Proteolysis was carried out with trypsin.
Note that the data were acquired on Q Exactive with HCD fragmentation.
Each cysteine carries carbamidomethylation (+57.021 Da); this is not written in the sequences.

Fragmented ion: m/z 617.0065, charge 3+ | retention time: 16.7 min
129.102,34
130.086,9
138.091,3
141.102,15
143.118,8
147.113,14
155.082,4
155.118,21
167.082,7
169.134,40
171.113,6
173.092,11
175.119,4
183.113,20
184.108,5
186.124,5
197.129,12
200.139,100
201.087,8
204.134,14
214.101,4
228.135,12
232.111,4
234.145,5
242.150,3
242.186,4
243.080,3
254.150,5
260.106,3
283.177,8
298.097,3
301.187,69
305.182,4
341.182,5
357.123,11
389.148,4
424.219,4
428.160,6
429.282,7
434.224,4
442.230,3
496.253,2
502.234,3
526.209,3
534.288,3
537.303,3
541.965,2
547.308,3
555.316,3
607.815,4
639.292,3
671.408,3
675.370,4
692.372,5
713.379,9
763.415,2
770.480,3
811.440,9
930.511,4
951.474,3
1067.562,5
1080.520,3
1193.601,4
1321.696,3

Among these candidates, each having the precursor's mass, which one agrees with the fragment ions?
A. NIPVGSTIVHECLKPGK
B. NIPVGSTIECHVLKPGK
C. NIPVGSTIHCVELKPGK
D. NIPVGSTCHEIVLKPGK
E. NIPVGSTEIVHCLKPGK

Pick C, NIPVGSTIHCVELKPGK.

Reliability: firm
Marked peaks: 147.113 = y1 | 204.134 = y2 | 301.187 = y3 | 429.282 = y4 | 671.408 = y6 | 770.480 = y7 | 930.511 = y8 | 1067.562 = y9 | 534.288 = y9++ | 713.379 = y13++ | 811.440 = y15++ | 228.135 = b2 | 129.102 = y1-H2O | 130.086 = y1-NH3 | 186.124 = y2-H2O | 283.177 = y3-H2O | 200.139 = a2 | 155.082 = internal PG | 169.134 = internal PV-CO | 197.129 = internal PV | 232.111 = internal CV-CO | 242.186 = internal LK | 254.150 = internal PVG | 260.106 = internal CV | 298.097 = internal HC | 341.182 = internal PVGS | 389.148 = internal CVE | 442.230 = internal PVGST | 502.234 = internal CVEL | 526.209 = internal HCVE | 555.316 = internal PVGSTI